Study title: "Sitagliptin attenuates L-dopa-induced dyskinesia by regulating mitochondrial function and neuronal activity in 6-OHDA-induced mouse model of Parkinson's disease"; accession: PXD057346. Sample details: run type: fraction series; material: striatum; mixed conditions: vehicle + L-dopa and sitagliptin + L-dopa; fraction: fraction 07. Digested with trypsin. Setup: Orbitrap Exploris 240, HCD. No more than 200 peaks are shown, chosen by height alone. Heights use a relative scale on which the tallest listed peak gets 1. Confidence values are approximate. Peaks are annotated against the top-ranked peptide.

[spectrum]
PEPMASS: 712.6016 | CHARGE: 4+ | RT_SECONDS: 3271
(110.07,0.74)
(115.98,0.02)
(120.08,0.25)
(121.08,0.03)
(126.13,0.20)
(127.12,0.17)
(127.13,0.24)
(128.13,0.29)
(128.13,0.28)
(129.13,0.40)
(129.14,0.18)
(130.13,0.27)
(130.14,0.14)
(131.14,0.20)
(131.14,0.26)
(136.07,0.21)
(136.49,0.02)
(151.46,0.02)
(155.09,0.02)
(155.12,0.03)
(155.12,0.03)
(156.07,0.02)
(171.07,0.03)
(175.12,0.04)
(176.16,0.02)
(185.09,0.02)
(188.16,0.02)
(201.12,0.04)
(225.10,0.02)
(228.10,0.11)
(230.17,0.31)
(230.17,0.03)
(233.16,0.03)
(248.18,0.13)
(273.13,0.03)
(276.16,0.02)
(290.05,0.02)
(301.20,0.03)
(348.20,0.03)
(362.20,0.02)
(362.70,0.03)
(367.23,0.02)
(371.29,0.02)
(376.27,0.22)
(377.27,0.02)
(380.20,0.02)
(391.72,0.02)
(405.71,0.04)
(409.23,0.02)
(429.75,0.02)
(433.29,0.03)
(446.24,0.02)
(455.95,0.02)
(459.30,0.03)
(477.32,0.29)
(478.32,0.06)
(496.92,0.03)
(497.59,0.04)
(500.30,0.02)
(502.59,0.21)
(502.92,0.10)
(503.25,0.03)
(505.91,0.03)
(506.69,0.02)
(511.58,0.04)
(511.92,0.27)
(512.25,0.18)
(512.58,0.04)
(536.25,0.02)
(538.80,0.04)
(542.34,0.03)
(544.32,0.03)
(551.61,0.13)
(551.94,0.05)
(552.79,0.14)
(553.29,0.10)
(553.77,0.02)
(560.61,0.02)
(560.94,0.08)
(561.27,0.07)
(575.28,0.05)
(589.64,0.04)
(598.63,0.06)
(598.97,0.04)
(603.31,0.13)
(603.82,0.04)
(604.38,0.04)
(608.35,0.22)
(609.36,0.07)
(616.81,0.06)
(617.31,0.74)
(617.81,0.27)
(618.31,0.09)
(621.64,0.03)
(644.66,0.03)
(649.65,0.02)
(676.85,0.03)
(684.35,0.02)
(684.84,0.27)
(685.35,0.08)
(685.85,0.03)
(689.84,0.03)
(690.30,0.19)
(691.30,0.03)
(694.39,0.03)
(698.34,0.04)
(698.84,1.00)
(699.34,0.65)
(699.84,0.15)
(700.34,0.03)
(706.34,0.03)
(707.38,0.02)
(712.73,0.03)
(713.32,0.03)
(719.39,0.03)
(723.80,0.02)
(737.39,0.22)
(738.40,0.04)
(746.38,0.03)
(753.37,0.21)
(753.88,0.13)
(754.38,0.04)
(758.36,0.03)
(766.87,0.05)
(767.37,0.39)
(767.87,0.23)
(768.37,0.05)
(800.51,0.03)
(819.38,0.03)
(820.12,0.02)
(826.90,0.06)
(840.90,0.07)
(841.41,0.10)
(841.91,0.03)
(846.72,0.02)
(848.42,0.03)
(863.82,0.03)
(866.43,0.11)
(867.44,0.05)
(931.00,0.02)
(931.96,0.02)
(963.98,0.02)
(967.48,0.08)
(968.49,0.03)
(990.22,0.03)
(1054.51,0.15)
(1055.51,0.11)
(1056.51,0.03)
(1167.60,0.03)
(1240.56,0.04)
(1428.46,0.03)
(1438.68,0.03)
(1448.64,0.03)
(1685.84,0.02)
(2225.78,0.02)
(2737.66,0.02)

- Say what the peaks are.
  110.07 immonium H; 120.08 immonium F; 121.08 immonium F iso1; 126.13 reporter ion; 127.12 reporter ion; 127.13 reporter ion; 128.13 reporter ion; 128.13 reporter ion; 129.13 reporter ion; 129.14 reporter ion; 130.13 reporter ion; 130.14 reporter ion; 131.14 reporter ion; 131.14 reporter ion; 136.07 immonium Y; 201.12 IS internal; 230.17 intact tag; 376.27 y1; 377.27 y1 iso1; 446.24 b2; 459.30 y2-H2O; 477.32 y2; 478.32 y2 iso1; 511.92 b9(3+); 512.25 b9(3+) iso1; 512.58 b9(3+) iso2; 544.32 GK[TMT6plex]E internal; 552.79 b6(2+); 553.29 b6(2+) iso1; 560.94 b10(3+); 561.27 YHFI internal; 575.28 b3; 598.63 b11(3+); 598.97 b11(3+) iso1; 608.35 y3; 609.36 y3 iso1; 617.31 b7(2+); 617.81 b7(2+) iso1; 618.31 b7(2+) iso2; 689.84 b8-H2O(2+); 690.30 b4; 691.30 b4 iso1; 698.84 b8(2+); 699.34 b8(2+) iso1; 699.84 b8(2+) iso2; 700.34 b8(2+) iso3; 707.38 GK[TMT6plex]EY internal; 719.39 y4-H2O; 737.39 y4; 738.40 y4 iso1; 758.36 b9-H2O(2+); 767.37 b9(2+); 767.87 b9(2+) iso1; 768.37 b9(2+) iso2; 840.90 b10(2+); 841.41 b10(2+) iso1; 841.91 b10(2+) iso2; 848.42 y5-H2O; 866.43 y5; 867.44 y5 iso1; 931.96 b12-H2O(2+); 967.48 y6; 968.49 y6 iso1; 1054.51 y7; 1055.51 y7 iso1; 1056.51 y7 iso2; 1167.60 y8

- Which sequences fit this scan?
  * [TMT6plex]-SEEDGK[TMT6plex]EYHFISTEEMTK[TMT6plex] (very high)